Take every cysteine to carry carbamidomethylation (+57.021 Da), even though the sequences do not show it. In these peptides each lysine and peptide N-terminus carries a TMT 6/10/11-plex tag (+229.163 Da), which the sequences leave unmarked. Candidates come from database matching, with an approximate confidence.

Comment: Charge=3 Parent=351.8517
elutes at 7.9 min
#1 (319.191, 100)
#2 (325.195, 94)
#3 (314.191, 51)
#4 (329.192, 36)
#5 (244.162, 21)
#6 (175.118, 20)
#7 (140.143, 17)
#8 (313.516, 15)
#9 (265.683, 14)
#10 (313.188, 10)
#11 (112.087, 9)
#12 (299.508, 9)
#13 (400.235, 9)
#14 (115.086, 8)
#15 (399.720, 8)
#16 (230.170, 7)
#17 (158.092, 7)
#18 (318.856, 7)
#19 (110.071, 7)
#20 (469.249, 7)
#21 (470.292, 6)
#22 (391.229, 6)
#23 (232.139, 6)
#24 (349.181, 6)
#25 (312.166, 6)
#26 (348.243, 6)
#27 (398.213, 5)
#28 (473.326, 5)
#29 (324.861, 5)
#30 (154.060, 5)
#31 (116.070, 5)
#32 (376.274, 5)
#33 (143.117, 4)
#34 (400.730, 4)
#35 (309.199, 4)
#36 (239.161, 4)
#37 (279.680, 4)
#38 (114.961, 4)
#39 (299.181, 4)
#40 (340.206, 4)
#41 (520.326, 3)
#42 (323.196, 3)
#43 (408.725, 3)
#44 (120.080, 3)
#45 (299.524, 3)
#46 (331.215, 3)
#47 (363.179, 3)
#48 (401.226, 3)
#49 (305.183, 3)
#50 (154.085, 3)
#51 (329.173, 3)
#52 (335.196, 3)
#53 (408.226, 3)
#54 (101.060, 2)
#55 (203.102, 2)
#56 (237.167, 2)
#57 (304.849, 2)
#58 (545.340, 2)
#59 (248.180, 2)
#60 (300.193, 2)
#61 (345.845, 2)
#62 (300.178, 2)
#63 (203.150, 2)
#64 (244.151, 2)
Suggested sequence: TRAS[Phospho]PGR [0.99]
Modified residues: phosphorylation on S4
Theoretical neutral mass: 1052.5331 Da
Mass error: +0.2 ppm
Intensity explained: 49%
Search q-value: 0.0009
From protein: Eukaryotic translation initiation factor 3 subunit F (eif3f, A0A8M1NXK7)
Species: Danio rerio
Marked peaks: R-NH3 immonium at 112.09, y1-NH3 at 158.09, y1 at 175.12, intact tag at 230.17, y2 at 232.14, b2^2+ at 244.16, b3^2+ at 279.68, y3-NH3 at 312.17, b4-H3PO4^2+ at 314.19, parent-H3PO4^3+ at 319.19, y3 at 329.19, b1 at 331.22, parent-H2O^3+ at 345.85, b4^2+ at 363.18, b6-H3PO4^2+ at 391.23, y4-H3PO4 at 398.21, y5-H3PO4 at 469.25, b2-NH3 at 470.29

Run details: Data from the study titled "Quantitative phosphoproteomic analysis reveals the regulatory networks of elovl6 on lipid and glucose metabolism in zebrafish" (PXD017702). Species of origin: Danio rerio. The study asks how loss of the fatty acid elongase elovl6 rewires lipid and glucose metabolism in zebrafish liver. Livers of wild-type and elovl6 knockout fish (three fish pooled per sample, three samples per genotype) were analysed by transcriptomics, TMT proteomics and TMT phosphoproteomics. These runs are high-pH fractions of one TMT-labelled, phosphopeptide-enriched pool holding both genotypes. Proteins were proteolysed with trypsin. Instrument: Q Exactive Plus, HCD.